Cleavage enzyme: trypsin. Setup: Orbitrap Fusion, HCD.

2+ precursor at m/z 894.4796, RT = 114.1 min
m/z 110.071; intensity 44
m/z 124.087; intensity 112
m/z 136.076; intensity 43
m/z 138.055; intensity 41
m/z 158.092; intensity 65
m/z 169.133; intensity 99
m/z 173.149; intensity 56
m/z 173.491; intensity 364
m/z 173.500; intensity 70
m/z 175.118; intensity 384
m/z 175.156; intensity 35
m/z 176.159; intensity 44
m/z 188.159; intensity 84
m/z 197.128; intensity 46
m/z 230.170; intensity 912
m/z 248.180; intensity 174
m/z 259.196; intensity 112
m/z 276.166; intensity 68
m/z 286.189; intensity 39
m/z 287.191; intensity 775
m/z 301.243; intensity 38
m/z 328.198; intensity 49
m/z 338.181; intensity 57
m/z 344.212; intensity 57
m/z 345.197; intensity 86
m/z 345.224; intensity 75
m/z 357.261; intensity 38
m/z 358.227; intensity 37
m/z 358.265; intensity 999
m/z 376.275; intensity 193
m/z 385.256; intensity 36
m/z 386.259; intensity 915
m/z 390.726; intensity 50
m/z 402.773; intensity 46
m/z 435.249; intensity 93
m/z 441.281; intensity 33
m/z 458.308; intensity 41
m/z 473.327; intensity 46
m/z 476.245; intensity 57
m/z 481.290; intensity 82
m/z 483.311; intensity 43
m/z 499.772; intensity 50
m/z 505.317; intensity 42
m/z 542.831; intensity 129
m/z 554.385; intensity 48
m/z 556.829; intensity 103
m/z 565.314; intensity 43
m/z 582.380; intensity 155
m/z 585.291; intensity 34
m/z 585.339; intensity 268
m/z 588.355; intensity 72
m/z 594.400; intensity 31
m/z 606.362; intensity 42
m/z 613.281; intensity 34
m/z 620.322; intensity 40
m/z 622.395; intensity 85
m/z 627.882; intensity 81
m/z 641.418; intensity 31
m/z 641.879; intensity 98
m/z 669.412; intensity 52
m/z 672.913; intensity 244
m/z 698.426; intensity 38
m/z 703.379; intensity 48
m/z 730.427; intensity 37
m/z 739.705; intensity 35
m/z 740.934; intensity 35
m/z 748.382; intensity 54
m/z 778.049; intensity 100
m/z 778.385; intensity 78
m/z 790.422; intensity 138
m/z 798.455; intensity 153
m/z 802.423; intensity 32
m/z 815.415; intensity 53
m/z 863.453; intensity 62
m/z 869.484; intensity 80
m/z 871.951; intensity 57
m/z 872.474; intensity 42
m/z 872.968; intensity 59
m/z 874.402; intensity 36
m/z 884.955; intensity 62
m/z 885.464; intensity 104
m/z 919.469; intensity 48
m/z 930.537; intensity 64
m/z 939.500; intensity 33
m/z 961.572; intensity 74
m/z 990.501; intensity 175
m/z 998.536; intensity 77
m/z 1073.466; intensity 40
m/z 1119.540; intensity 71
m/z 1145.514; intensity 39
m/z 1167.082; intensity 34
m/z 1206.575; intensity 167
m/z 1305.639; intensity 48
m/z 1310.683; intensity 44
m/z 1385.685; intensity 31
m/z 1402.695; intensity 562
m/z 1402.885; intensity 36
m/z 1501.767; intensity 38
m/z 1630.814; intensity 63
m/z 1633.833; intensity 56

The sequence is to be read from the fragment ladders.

The 2+ precursor at m/z 894.4796 corresponds to a neutral mass of 1786.945 Da.

y series, C-terminal residue first, counted from water plus a proton (19.018):
y1 175.118: +156.100 = R
y3 345.224: +170.106 = a gap that may be A + V, or G + L/I (this step gives no order)
y4 458.308: +113.084 = L/I
y(n) 790.422: +332.114 = a stretch that the mass alone does not identify
y(n) 919.469: +129.047 = E
y(n) 990.501: +71.032 = A
y(n) 1119.540: +129.039 = E
y(n) 1206.575: +87.035 = S
y(n) 1305.639: +99.064 = V
y(n) 1402.695: +97.056 = P
y(n) 1501.767: +99.072 = V
Gap between the last y ion and the whole peptide (MH+): 286.18 = G with the terminal +229.16

b series, reading in from the N-terminus, initial value a proton (1.007):
b1 287.191: +286.184 = G with the terminal +229.16
b2 386.259: +99.068 = V
b3 483.311: +97.052 = P
b4 582.380: +99.069 = V
b5 669.412: +87.032 = S
b6 798.455: +129.043 = E
b7 869.484: +71.029 = A
b8 998.536: +129.052 = E

These singly charged ions give only part of the sequence: (+229.16)-GVPVSEAE(332.114 Da)L(170.106 Da)R. Read L as L or I.

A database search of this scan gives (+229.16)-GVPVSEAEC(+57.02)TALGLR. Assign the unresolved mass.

The gap of 332.114 is C(+57.02)TA, calculated 332.115.
The gap of 170.106 is GL, calculated 170.106.
The peptide's calculated mass is 1786.945 Da.

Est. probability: 0.99
Peak annotations: y1-NH3 at 158.092; int VP-CO at 169.133; y1 at 175.118; int VP at 197.128; cleaved tag at 230.170; a1 at 259.196; b1 at 287.191; y3-NH3 at 328.198; y3 at 345.224; a2 at 358.265; b2 at 386.259; y4-NH3 at 441.281; y4 at 458.308; b3 at 483.311; a4 at 554.385; b4 at 582.380; int PVSEAE at 613.281; a5 at 641.418; b5 at 669.412; y7 at 790.422; b6 at 798.455; b7 at 869.484; prec-H2O++ at 885.464; y8 at 919.469; y9 at 990.501; b8 at 998.536; y10 at 1119.540; y11 at 1206.575; y12 at 1305.639; y13 at 1402.695; y14 at 1501.767